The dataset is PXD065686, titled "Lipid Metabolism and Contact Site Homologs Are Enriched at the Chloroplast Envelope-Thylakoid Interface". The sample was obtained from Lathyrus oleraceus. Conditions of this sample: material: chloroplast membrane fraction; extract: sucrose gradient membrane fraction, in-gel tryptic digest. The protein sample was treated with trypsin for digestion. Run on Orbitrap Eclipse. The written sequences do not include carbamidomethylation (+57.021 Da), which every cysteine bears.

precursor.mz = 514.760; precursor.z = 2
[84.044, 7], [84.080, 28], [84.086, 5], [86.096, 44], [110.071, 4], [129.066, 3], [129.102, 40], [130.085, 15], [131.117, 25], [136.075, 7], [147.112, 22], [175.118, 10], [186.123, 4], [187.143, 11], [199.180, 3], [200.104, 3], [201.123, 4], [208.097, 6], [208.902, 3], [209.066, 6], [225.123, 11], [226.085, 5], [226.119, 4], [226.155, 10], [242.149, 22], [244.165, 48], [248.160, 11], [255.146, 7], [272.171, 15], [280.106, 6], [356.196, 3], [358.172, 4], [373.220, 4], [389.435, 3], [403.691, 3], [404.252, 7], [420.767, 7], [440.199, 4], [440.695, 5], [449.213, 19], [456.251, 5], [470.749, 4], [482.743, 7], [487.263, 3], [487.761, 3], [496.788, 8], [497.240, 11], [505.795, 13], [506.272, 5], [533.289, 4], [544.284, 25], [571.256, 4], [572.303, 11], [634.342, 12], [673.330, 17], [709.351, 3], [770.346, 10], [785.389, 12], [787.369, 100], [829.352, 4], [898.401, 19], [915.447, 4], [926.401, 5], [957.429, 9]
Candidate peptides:
- LQNEGNTPR - 99%
Mods: none
Formula: C41H69N15O16
Calculated monoisotopic mass: 1027.5047 Da
Backbone bonds with an ion: 7 of 8
Taxon: Pisum sativum
Order not shown by the fragments: L1-Q2
Peak identities:
  84.044 immonium E-H2O
  86.096 immonium L/I
  175.118 y1
  225.123 b2-NH3
  242.149 b2
  255.146 y2-NH3
  272.171 y2
  356.196 b3
  373.220 y3
  449.213 y8-H2O²⁺
  487.263 y4
  544.284 y5
  673.330 y6
  770.346 y7-NH3
  787.369 y7
  898.401 y8-NH3